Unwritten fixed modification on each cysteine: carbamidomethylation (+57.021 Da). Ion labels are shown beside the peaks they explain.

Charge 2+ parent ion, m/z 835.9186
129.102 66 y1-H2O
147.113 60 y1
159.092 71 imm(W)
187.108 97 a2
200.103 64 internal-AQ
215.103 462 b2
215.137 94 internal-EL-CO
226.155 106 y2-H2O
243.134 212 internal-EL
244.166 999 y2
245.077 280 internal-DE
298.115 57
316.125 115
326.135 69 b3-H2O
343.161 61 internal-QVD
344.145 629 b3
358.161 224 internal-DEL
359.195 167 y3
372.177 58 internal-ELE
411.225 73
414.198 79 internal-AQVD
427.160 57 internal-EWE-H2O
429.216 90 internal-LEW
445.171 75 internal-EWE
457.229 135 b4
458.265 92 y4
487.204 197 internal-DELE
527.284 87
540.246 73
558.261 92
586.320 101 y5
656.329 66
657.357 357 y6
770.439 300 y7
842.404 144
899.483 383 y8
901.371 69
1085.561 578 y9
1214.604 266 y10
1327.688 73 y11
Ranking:
* VDELEWEIAQVDPK: 0.99
Chemical formula: C75H115N17O26
Calculated mass: 1669.8199 Da
Mass error: +1.6 ppm
Matched intensity: 89%
Protein: Protein canopy homolog 2 (CNPY2, Q9Y2B0)
Species: Homo sapiens
Order not fixed by the main ion series: V1-D2

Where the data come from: Source organism: Homo sapiens. Fragmentation = HCD.